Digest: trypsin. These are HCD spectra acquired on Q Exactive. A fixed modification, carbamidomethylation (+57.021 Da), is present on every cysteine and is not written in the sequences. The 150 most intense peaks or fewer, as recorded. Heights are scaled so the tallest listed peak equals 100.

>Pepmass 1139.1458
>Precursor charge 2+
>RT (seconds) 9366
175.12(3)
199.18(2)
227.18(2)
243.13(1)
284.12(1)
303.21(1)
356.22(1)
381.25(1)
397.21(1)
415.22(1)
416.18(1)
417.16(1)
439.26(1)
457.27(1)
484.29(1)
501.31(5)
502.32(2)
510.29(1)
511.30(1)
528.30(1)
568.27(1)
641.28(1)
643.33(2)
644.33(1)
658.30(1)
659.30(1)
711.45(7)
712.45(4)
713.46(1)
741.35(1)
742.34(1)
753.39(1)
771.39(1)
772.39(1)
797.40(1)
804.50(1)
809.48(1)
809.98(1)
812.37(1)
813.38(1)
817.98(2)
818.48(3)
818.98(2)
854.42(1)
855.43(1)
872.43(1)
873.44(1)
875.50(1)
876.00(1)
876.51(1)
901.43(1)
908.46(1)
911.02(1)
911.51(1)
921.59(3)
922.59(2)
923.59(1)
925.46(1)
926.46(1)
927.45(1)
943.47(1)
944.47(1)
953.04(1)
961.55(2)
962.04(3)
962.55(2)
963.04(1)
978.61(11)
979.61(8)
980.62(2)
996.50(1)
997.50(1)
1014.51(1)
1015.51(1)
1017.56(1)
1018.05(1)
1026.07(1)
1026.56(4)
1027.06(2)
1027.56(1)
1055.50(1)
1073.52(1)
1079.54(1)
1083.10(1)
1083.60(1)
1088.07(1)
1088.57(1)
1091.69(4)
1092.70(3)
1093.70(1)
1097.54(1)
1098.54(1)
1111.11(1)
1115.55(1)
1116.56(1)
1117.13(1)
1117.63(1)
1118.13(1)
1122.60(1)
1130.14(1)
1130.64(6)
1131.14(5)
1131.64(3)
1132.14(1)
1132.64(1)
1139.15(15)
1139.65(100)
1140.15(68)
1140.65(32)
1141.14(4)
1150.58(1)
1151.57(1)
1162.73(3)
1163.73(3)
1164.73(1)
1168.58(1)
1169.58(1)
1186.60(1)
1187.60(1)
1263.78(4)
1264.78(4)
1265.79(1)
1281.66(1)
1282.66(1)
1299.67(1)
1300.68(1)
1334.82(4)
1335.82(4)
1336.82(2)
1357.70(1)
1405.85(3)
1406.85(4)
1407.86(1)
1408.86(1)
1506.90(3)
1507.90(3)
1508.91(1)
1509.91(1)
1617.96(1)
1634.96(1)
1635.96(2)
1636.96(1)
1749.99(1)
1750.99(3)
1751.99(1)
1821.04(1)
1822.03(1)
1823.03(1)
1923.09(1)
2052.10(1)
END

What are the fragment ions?
175.12 = y1; 303.21 = y2; 501.31 = y4; 711.45 = y6; 921.59 = y8; 978.61 = y9; 1091.69 = y10; 1162.73 = y11; 1263.78 = y12; 1334.82 = y13; 1405.85 = y14; 1506.90 = y15; 1634.96 = y16; 817.98 = y16++; 1749.99 = y17; 875.50 = y17++; 1821.04 = y18; 911.02 = y18++; 961.55 = y19++; 1026.07 = y20++; 227.18 = b2; 356.22 = b3; 457.27 = b4; 528.30 = b5; 643.33 = b6; 771.39 = b7; 872.43 = b8; 943.47 = b9; 1014.51 = b10; 1115.55 = b11; 1186.60 = b12; 1299.67 = b13; 484.29 = y4-NH3; 809.48 = y16-NH3++; 439.26 = b4-H2O; 510.29 = b5-H2O; 854.42 = b8-H2O; 925.46 = b9-H2O; 996.50 = b10-H2O; 1097.54 = b11-H2O; 1168.58 = b12-H2O; 1282.66 = b13-NH3; 199.18 = a2; 1130.14 = parent-H2O++; 1130.64 = parent-NH3++; 1139.15 = parent++; 243.13 = int(IE); 381.25 = int(IGPI); 415.22 = int(IETA); 416.18 = int(TADQ); 417.16 = int(ETAD); 502.32 = y4 13C; 644.33 = b6 13C; 712.45 = y6 13C; 713.46 = y6 13C2; 772.39 = b7 13C; 809.98 = y16-NH3++ 13C; 818.48 = y16++ 13C; 818.98 = y16++ 13C2; 855.43 = b8-H2O 13C; 873.44 = b8 13C; 876.00 = y17++ 13C; 876.51 = y17++ 13C2; 911.51 = y18++ 13C; 922.59 = y8 13C; 923.59 = y8 13C2; 926.46 = b9-H2O 13C; 944.47 = b9 13C; 962.04 = y19++ 13C; 962.55 = y19++ 13C2; 963.04 = y19++ 13C3; 979.61 = y9 13C; 980.62 = y9 13C2; 997.50 = b10-H2O 13C; 1015.51 = b10 13C; 1092.70 = y10 13C; 1093.70 = y10 13C2; 1098.54 = b11-H2O 13C; 1116.56 = b11 13C; 1131.14 = parent-NH3++ 13C; 1131.64 = parent-NH3++ 13C2; 1132.14 = parent-NH3++ 13C3; 1163.73 = y11 13C; 1164.73 = y11 13C2; 1169.58 = b12-H2O 13C; 1187.60 = b12 13C; 1264.78 = y12 13C; 1265.79 = y12 13C2; 1300.68 = b13 13C; 1335.82 = y13 13C; 1336.82 = y13 13C2; 1406.85 = y14 13C; 1407.86 = y14 13C2; 1408.86 = y14 13C3; 1507.90 = y15 13C; 1508.91 = y15 13C2; 1509.91 = y15 13C3; 1635.96 = y16 13C; 1636.96 = y16 13C2; 1750.99 = y17 13C; 1751.99 = y17 13C2; 1822.03 = y18 13C; 1823.03 = y18 13C2

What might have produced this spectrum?
* IIETADQTAATAIGPIPLPTKR (prob. 99%)

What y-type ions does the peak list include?
y1, y2, y4, y6, y8, y9, y10, y11, y12, y13, y14, y15, y16, y17, y18, y19 and y20.